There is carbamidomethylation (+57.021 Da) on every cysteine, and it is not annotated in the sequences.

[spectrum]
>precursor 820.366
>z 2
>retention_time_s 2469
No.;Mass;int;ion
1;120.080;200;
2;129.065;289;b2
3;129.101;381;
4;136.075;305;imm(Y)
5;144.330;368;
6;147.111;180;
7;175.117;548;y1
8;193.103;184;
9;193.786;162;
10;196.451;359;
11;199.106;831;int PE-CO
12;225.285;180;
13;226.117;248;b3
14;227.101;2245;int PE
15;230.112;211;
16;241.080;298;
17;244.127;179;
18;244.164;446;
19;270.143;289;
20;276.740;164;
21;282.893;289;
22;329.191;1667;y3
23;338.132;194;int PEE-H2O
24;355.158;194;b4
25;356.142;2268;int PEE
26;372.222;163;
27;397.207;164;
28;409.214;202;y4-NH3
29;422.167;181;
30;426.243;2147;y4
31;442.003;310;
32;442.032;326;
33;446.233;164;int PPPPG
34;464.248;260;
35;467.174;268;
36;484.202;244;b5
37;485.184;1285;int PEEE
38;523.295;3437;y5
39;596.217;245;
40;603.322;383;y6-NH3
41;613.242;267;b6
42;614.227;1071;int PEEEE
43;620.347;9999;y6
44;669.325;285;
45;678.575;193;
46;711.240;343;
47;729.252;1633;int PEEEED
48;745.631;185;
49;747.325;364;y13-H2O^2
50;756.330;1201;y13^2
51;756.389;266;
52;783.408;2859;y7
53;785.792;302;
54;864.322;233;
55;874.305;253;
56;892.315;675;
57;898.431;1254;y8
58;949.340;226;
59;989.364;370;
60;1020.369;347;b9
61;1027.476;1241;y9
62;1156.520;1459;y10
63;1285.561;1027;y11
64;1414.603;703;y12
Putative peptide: GAPEEEEDYPPPPGR (very strong, 99%)
Modified residues: none; Calculated mass: 1638.7162 Da; Intensity explained: 81%; Bond coverage: 12 of 14; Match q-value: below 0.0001; Neutral mass: 1638.717 Da; Order taken from the database: G1-A2, P13-G14

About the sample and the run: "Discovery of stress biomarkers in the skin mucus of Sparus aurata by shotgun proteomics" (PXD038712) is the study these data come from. Sample source (organism): Sparus aurata. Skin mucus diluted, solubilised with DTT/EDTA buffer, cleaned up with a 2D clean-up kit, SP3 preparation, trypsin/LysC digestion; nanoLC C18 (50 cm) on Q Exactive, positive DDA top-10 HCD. Sample conditions: material: skin mucus; treatment: hypoxia. The protein sample was treated with trypsin for digestion. The peptides were measured on Q Exactive.